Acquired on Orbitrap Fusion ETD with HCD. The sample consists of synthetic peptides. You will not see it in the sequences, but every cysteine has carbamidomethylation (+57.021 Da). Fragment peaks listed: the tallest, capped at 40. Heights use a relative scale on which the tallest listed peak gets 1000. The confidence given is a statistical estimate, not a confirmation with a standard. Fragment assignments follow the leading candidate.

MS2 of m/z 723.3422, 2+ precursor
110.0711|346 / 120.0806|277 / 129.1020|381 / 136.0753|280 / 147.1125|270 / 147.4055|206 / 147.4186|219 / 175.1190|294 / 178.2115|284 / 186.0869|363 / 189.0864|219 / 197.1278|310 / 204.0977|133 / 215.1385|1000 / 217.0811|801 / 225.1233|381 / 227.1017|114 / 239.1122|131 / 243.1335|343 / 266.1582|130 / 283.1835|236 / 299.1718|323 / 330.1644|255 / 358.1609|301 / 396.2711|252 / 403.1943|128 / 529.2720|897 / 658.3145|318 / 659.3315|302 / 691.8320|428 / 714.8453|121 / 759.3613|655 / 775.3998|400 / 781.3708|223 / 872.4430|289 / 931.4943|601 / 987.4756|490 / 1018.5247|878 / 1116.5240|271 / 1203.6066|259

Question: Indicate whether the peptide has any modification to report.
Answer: The answer is no.

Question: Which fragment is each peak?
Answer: 175.1190: y1, 529.2720: y4, 658.3145: y5, 759.3613: y6, 872.4430: y7, 987.4756: y8, 1116.5240: y9, 217.0811: b2, 330.1644: b3, 189.0864: a2, 358.1609: int LED

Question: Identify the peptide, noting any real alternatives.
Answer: SELEDLTEPEQR
Posterior probability: 0.99

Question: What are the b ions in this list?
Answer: b2 and b3.

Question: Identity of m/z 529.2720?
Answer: m/z 529.2720 is identified as y4, representing the last 4 residues (PEQR), charge 1+.

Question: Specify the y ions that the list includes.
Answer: y1, y4, y5, y6, y7, y8 and y9.